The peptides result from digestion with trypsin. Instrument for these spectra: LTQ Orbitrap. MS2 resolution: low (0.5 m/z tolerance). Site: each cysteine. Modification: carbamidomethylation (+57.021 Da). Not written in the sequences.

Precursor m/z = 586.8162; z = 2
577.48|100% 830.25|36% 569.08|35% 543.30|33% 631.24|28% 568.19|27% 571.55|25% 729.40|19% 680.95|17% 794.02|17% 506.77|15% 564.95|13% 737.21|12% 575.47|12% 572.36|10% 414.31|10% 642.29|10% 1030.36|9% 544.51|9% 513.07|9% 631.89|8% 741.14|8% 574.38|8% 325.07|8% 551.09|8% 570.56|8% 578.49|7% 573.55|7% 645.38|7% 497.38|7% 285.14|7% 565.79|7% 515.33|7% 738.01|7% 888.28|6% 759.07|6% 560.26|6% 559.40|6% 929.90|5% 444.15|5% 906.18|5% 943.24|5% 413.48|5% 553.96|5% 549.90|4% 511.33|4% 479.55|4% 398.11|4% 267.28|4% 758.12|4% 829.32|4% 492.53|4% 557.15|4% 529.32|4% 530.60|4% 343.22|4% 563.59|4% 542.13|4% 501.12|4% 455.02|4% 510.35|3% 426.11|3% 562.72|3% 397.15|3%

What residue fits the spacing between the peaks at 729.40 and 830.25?
Spacing 100.85 -> threonine (T), residue mass 101.05.

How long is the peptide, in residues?
Its length is 11 residues.

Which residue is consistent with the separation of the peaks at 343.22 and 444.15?
Observed 100.93, residue mass 101.05, matched to threonine (T).

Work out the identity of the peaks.
325.07: b4-18, 343.22: b4, 397.15: y3-17, 414.31: y3, 426.11: b5-18, 444.15: b5, 506.77: y9-18^2, 513.07: y4 or b6-18, 577.48: precursor-18^2, 642.29: y5, 729.40: y6, 741.14: b8-18, 830.25: y7, 888.28: b9-18, 1030.36: y9

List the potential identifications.
AASITSEVFNK(+6) (99%)

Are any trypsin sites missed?
Missed cleavages: none.

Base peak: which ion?
It is precursor-18^2 at m/z 577.48: the whole peptide after loss of water.

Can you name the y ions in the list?
y3, y5, y6, y7 and y9.

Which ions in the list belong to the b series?
b4 and b5.